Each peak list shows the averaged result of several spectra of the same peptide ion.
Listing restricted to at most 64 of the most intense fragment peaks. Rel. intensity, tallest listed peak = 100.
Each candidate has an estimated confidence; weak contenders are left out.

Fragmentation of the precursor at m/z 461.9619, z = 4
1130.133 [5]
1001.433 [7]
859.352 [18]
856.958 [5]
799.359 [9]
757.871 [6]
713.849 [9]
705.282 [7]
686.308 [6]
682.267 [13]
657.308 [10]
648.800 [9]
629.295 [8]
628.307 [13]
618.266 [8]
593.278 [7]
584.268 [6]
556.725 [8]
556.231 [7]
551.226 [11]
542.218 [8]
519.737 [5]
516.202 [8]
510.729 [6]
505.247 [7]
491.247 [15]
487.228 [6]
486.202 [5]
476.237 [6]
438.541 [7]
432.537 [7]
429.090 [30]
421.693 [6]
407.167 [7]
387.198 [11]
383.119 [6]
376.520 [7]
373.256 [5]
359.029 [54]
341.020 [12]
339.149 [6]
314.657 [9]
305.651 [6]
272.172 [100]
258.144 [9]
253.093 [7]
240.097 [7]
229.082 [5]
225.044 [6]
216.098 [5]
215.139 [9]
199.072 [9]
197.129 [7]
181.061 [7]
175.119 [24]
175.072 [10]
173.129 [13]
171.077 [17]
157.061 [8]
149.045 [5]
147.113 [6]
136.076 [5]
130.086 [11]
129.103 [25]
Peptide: ESDSLEDRDVAHSQEK
Confidence in the match: 90%
Not ruled out: none
Chemical formula: C73H117N23O33
Source protein: Propionate--CoA ligase (prpE, P77495)
Location: 545-560
Residues whose order the peaks leave open: E1-D3, E6-A11, S13-E15
Annotated peaks: y1-H2O = 129.103 | y1-NH3 = 130.086 | y1 = 147.113 | b2-H2O = 199.072 | y2-H2O = 258.144 | y5-H2O(2+) = 305.651 | y5(2+) = 314.657 | y11(3+) = 438.541 | y12(3+) = 476.237 | y4 = 491.247 | y13(3+) = 505.247 | int EDRD = 516.202 | y10-NH3(2+) = 584.268 | y5 = 628.307 | y11-NH3(2+) = 648.800 | y11(2+) = 657.308 | y12(2+) = 713.849

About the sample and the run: The biological material was derived from Escherichia coli. Fragmented using HCD.